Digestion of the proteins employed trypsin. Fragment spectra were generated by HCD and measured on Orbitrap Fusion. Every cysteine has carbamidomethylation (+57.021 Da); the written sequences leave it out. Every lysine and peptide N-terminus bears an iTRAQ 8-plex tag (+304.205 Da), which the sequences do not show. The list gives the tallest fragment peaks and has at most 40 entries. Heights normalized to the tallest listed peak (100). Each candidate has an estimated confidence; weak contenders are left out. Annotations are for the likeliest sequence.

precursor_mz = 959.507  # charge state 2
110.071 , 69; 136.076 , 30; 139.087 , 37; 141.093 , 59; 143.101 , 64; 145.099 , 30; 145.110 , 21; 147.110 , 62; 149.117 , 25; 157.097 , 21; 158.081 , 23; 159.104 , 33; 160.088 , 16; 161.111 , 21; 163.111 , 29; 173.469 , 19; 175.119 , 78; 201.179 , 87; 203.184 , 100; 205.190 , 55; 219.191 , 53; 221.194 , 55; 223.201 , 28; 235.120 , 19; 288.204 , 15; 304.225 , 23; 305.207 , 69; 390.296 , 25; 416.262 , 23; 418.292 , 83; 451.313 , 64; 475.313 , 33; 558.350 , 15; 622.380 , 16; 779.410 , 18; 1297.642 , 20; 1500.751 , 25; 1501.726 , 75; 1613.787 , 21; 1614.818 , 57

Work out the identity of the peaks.
y1 +R at 175.119, y2 +L at 288.204, y3 +Q at 416.262, y6 +YAE at 779.410, y12 at 1500.751, b1 +I at 418.292, b2 +G at 475.313, b3 +F at 622.380, b11-NH3 at 1613.787, a1 at 390.296, imm Y at 136.076

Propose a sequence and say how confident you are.
IGFFNQQYAEQLR
Est. probability: 0.99

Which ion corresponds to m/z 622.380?
The peak at m/z 622.380 is the ion b3, which here means the first 3 residues (IGF), charge 1+.

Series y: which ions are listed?
y1, y2, y3, y6 and y12.

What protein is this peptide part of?
ATP-binding cassette sub-family F member 1 (ABCF1, Q767L0), residues 652 to 664; it is shared, with other genes numbering 8.

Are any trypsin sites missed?
None.